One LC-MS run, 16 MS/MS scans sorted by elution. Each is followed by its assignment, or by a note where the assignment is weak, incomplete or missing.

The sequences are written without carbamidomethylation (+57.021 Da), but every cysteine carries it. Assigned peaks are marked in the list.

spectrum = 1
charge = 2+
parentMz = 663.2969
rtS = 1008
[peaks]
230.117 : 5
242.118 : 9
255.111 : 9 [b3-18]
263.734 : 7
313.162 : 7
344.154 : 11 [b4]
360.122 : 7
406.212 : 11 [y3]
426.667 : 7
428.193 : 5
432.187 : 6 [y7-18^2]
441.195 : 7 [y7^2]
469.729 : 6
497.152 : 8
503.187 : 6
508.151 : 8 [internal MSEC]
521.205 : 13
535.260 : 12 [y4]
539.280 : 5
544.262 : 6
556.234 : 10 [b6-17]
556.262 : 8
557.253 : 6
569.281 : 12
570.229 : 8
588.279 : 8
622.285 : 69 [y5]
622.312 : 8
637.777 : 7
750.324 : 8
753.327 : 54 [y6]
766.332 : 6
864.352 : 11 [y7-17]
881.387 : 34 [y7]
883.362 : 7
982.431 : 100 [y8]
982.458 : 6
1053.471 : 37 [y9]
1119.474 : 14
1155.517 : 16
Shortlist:
* GNTATQMSECVK [high]
Bonds covered: 7 of 11

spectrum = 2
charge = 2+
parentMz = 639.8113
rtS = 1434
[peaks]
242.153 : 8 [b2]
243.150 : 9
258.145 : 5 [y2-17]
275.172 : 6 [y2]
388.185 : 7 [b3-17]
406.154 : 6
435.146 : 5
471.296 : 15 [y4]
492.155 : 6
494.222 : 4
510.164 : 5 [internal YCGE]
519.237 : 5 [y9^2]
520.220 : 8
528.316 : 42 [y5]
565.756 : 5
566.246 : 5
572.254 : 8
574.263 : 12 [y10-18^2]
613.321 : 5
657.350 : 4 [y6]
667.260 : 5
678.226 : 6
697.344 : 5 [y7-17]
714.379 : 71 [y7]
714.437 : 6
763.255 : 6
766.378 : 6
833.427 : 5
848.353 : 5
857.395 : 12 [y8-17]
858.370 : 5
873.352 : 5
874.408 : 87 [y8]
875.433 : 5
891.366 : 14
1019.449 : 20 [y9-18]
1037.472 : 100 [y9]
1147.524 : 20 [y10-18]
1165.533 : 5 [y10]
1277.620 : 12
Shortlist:
* LQYCGEGPVQK [high]
Bonds covered: 8 of 10

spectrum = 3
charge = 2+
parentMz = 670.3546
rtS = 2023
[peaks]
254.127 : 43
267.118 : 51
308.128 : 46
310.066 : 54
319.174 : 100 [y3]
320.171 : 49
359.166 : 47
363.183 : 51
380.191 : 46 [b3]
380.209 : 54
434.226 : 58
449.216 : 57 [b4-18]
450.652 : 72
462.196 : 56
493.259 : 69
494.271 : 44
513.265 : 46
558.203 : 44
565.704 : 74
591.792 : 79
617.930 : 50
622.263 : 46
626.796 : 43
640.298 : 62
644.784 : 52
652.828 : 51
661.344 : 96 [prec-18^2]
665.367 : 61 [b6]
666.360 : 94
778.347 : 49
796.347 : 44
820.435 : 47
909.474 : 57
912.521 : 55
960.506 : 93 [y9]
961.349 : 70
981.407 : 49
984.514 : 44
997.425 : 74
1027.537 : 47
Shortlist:
* HELSVVQIDSGR [fairly high]
Bonds covered: 3 of 11

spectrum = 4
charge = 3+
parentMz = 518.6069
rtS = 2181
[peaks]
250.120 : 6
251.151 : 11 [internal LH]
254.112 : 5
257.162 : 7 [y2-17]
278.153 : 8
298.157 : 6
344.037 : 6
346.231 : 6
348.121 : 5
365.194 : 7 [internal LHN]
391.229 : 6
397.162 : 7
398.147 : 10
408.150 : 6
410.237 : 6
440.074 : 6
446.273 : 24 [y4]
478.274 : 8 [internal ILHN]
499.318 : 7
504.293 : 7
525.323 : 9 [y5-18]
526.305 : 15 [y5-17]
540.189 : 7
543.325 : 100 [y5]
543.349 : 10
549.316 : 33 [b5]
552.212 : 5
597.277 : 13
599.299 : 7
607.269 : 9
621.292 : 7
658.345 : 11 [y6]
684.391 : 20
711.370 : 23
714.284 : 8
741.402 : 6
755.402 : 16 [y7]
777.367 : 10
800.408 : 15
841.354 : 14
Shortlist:
* AILHNYSPDPATVR [fairly high]
Bonds covered: 5 of 13

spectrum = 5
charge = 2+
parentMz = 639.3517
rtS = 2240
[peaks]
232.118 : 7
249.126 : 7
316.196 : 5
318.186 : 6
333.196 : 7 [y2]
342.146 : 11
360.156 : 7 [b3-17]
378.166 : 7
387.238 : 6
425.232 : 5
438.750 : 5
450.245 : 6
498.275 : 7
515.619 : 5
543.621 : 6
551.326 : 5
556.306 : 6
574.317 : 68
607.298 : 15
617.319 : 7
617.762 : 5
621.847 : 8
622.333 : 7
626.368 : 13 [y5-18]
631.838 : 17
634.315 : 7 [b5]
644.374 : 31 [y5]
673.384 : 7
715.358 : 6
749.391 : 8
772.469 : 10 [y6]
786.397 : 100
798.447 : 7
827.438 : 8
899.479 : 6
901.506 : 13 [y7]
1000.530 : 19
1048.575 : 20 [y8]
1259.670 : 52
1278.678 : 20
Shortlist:
* QTFEKPLTWK [high]
Bonds covered: 5 of 9
Likely also present: EFTLPDPSDKK (2+, m/z 638.83): b3 378.166, y5 574.317, y7 786.397, y8 899.479, y9 1000.530

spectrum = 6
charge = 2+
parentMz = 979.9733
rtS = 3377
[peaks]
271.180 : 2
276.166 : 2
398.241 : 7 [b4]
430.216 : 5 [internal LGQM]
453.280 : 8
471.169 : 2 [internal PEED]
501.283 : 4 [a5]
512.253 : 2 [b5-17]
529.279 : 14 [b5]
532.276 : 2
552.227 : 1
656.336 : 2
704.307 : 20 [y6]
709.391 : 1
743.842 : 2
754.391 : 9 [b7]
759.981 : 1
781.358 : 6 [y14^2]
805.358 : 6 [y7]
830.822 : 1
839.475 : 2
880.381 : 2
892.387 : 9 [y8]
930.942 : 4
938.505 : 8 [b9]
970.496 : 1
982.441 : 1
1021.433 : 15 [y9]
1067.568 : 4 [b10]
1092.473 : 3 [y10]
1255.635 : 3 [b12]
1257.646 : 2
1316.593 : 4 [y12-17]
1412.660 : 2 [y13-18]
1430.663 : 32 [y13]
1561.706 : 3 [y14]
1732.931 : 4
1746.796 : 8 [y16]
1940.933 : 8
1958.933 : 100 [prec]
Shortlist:
* VLGQMPQLAESTPEEDSK [high]
Bonds covered: 9 of 17

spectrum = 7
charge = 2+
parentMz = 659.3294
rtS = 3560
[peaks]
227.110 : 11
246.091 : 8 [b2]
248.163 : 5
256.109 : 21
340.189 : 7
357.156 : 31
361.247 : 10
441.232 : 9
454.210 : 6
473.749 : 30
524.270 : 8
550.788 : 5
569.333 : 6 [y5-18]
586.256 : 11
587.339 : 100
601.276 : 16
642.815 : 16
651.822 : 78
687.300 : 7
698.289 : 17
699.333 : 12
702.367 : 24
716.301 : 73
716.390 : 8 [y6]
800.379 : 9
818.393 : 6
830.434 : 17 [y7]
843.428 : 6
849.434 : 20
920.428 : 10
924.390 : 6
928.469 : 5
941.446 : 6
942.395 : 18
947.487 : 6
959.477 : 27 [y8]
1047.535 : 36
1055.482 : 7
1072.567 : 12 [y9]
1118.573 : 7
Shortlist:
* MNIENEIEAVR [fairly high]
Bonds covered: 4 of 10

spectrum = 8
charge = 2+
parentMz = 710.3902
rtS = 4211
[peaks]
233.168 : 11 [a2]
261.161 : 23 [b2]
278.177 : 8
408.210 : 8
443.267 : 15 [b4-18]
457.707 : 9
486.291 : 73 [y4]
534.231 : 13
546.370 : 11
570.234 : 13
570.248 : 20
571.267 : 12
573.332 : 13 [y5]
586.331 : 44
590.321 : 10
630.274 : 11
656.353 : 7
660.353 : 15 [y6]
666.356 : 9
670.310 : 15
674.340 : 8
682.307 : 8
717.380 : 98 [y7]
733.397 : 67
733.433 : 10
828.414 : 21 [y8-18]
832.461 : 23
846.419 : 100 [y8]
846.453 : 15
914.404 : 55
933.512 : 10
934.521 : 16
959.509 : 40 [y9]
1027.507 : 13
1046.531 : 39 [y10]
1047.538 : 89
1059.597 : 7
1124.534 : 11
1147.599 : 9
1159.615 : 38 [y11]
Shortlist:
* LFLSIEGSSPIEK [high]
Bonds covered: 8 of 12

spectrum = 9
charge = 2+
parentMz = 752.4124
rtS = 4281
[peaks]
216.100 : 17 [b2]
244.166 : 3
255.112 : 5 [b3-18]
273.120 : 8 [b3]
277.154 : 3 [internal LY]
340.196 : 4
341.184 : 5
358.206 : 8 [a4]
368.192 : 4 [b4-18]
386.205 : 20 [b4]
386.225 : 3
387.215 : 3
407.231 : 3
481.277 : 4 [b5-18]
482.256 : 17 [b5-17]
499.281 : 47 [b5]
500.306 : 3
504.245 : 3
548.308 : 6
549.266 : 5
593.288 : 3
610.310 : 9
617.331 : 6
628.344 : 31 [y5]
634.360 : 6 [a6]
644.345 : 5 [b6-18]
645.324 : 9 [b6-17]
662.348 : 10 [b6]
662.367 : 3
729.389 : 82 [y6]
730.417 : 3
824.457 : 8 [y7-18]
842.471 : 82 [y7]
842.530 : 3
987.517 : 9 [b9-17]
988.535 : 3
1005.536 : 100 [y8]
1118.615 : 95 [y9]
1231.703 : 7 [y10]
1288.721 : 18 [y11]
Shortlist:
* NTGILYLTQPLDR [high]
Bonds covered: 7 of 12

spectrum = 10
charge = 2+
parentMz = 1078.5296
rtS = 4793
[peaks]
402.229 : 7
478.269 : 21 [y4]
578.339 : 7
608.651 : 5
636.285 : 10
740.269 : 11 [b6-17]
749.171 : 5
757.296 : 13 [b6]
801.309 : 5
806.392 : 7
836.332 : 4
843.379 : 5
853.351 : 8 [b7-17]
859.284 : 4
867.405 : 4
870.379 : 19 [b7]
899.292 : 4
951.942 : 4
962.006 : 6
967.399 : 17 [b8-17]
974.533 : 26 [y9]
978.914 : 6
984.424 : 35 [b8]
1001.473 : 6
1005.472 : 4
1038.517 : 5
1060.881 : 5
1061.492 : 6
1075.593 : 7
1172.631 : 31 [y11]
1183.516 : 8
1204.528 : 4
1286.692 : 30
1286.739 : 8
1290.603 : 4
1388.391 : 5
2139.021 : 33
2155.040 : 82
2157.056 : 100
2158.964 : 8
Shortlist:
* FSM[Oxidation]FNNLNPTPNSVVSLMK [fairly high]
Bonds covered: 5 of 18

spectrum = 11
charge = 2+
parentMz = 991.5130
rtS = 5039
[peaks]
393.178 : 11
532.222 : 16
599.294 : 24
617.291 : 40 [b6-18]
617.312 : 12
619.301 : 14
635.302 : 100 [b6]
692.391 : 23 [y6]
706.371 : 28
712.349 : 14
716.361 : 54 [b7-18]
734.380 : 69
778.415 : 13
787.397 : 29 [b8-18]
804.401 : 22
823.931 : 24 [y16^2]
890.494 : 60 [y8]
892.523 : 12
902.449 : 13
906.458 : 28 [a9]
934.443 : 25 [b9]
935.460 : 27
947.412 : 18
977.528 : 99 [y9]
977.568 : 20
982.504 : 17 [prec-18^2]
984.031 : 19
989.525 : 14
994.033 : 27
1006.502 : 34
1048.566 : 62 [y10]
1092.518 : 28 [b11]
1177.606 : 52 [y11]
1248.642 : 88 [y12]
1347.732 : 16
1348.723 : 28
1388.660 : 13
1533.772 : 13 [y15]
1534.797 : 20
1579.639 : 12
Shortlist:
* STFLGEVAEASPTGFEVIK [high]
Bonds covered: 9 of 18

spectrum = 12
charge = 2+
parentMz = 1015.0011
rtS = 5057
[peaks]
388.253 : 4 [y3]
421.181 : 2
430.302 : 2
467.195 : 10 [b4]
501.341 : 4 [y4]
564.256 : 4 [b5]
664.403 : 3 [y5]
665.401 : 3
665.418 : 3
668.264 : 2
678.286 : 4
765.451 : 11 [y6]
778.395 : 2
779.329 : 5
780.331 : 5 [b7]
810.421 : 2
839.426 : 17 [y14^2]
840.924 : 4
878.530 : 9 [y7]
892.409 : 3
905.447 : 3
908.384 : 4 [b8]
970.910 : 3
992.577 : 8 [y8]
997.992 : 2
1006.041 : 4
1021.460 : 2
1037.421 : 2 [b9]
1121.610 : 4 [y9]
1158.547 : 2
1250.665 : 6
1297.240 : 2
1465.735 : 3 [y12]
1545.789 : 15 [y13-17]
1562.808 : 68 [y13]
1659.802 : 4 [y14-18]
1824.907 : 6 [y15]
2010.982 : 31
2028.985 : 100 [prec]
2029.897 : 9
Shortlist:
* GFFDPDTQENLTYLQLK [high]
Bonds covered: 12 of 16

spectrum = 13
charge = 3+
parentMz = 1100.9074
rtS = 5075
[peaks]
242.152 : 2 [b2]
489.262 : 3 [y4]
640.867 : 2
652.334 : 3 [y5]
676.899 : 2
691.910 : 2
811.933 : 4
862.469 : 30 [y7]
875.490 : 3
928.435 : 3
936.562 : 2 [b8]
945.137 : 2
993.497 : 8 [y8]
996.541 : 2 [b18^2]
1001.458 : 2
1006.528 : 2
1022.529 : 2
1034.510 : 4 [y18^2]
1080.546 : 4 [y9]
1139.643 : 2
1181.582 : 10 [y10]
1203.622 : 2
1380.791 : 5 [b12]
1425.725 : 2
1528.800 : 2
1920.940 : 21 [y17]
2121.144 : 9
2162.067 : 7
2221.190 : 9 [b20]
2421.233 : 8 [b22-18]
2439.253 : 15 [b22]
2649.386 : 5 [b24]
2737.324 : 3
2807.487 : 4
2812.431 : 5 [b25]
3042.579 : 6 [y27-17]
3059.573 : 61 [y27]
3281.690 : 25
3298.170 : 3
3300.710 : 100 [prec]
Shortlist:
* LQPLLNEKPVTFPGLTDQQTSMPLYQDVK [fairly high]
Bonds covered: 11 of 28

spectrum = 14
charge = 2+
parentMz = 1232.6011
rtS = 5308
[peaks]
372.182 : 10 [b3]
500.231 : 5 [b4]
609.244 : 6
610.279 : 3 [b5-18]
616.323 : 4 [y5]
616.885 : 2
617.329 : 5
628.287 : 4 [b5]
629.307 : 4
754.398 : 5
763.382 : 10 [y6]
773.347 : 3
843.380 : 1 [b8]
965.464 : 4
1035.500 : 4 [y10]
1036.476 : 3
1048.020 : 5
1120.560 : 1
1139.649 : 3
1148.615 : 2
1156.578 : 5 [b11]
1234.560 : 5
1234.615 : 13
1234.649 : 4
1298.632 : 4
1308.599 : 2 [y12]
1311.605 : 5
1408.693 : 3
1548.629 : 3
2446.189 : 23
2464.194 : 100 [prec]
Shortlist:
* EELQQGSATLVCLASGGFPSAWR [fairly high]
Bonds covered: 8 of 22

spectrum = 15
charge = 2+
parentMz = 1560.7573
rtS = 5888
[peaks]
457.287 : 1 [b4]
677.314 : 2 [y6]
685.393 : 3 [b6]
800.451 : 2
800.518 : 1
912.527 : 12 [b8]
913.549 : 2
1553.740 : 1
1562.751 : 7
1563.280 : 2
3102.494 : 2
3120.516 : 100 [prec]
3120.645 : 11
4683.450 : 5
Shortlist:
* MVILDINLPTGFTPENSDLEMLSNSVDR [low]

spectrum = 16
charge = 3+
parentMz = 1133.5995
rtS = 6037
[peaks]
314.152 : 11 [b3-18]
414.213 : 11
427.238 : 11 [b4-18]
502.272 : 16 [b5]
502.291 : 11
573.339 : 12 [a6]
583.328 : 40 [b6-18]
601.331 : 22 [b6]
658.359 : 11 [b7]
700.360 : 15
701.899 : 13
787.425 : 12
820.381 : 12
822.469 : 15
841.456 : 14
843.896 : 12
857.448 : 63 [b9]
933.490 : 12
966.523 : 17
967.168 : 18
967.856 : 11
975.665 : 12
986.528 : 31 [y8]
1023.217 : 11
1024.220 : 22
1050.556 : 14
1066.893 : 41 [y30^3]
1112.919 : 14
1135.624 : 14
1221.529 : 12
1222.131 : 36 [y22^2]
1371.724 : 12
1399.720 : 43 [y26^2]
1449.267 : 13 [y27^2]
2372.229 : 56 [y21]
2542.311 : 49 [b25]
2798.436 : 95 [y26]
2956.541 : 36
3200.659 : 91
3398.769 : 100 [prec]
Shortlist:
* TVMLGVGQAVACIDDLNAGLLTLSELHAFTLR [fairly high]
Bonds covered: 9 of 31

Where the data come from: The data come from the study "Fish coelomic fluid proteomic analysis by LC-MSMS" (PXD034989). The digestion used trypsin. Measurements were performed with timsTOF Pro as the instrument.